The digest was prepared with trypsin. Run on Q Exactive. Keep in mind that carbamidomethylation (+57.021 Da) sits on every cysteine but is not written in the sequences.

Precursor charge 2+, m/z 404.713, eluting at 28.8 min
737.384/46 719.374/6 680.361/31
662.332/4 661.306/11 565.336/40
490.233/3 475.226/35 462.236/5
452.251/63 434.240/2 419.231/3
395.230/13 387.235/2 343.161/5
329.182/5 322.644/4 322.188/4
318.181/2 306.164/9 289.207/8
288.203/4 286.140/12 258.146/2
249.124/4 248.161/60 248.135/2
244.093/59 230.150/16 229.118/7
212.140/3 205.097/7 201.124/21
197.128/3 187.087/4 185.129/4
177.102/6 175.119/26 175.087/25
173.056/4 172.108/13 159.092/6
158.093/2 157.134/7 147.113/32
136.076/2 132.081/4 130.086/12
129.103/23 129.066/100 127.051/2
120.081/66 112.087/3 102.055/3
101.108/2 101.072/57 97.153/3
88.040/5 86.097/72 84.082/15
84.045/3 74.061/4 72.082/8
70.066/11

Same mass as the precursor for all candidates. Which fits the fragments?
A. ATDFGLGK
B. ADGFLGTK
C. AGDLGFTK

Best fit: C

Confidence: firm, 99%
Fragment assignments:
74.061  imm T
84.082  imm K-NH3
86.097  imm L/I
88.040  imm D
101.072  a2
101.108  imm K
120.081  imm F
129.066  b2
129.103  y1-H2O
130.086  y1-NH3
147.113  y1
173.056  int. GD
177.102  int. GF-CO
201.124  int. DL-CO
205.097  int. GF
229.118  int. DL
230.150  y2-H2O
244.093  b3
248.161  y2
249.124  int. FT
286.140  int. GDL
318.181  int. LGF
343.161  int. GDLG
395.230  y3
419.231  int. LGFT
434.240  y4-H2O
452.251  y4
565.336  y5
680.361  y6
719.374  y7-H2O
737.384  y7